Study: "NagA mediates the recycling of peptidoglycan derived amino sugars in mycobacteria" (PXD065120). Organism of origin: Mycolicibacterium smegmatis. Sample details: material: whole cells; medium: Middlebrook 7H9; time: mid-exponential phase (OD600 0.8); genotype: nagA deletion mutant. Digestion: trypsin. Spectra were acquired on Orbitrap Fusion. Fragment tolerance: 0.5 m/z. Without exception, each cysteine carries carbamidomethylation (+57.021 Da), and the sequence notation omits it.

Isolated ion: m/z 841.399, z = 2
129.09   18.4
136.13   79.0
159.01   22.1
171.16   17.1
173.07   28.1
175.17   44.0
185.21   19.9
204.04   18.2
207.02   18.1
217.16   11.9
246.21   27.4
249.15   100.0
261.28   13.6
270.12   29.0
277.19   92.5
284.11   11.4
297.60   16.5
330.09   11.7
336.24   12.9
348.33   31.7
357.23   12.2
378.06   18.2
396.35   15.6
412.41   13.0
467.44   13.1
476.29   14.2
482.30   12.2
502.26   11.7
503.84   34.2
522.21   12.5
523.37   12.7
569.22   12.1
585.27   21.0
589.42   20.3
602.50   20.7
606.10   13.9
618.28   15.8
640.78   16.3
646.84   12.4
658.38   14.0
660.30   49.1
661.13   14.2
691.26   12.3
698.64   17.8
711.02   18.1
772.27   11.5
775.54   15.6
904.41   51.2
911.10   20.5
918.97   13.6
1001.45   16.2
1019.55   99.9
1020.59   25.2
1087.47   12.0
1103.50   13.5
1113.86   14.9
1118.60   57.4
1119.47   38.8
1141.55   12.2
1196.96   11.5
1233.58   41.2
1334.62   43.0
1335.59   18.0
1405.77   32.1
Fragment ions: 249.15 = a2, 1019.55 = y9, 277.19 = b2, 136.13 = immonium Y, 1118.60 = y10, 904.41 = y8, 660.30 = y6, 175.17 = y1, 1334.62 = y12, 1233.58 = y11, 1119.47 = y10 M+1, 1405.77 = y13, 348.33 = b3, 246.21 = y2, 1020.59 = y9 M+1, 589.42 = y5, 1335.59 = y12 M+1, 775.54 = y7, 476.29 = y4, 661.13 = y6 M+1, 357.23 = y3-H2O
Proposed peptides:
1. IYATDVDEDALTEAR (99%)
PTMs: none | Elemental formula: C71H112N18O29 | Bonds covered: 12 of 14 | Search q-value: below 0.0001 | Measured neutral mass: 1680.783 Da | Order not shown by the fragments: I1-Y2, T12-E13